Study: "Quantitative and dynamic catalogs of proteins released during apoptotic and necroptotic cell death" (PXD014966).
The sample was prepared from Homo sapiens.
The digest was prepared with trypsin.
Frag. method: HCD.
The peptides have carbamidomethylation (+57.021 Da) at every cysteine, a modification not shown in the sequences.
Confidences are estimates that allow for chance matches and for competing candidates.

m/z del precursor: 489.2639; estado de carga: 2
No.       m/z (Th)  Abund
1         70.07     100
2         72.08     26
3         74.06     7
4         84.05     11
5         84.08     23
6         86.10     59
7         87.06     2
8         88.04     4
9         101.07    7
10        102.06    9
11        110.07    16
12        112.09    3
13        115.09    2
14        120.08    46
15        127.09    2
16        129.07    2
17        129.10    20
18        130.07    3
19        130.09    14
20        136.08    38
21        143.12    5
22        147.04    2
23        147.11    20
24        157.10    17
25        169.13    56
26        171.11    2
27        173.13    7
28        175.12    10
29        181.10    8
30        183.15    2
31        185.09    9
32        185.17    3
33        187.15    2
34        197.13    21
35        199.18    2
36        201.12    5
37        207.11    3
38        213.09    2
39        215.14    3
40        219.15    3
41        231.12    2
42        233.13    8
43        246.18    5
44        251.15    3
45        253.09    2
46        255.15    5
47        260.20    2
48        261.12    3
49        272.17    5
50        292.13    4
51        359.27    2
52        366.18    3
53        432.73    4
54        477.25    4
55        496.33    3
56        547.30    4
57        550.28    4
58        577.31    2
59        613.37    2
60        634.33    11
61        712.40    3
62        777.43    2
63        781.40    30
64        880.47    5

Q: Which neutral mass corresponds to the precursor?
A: Computed: 976.513 Da. Method: (m/z − 1.00728) × 2.

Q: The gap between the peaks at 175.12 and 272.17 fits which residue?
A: The gap comes to 97.05. The residue that fits is proline (P), residue mass 97.05.

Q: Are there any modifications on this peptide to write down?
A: No.

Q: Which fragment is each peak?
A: 175.12 (y1) | 272.17 (y2) | 547.30 (y4) | 634.33 (y5) | 781.40 (y6) | 880.47 (y7) | 197.13 (b2) | 255.15 (y2-NH3) | 169.13 (a2) | 70.07 (P immonium) | 72.08 (V immonium) | 84.05 (Q-NH3 immonium) | 101.07 (Q immonium) | 112.09 (R-NH3 immonium) | 120.08 (F immonium)

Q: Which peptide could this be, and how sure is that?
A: PVFSFQPR (confidence 0.99)

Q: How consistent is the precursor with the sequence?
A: We calculate m/z 489.2638, so the error is +0.2 ppm.

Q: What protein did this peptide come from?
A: Serine--tRNA ligase, mitochondrial (SARS2, Q9NP81), residues 196 to 203.

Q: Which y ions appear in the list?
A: y1, y2, y4, y5, y6 and y7.

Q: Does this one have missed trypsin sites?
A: It has none.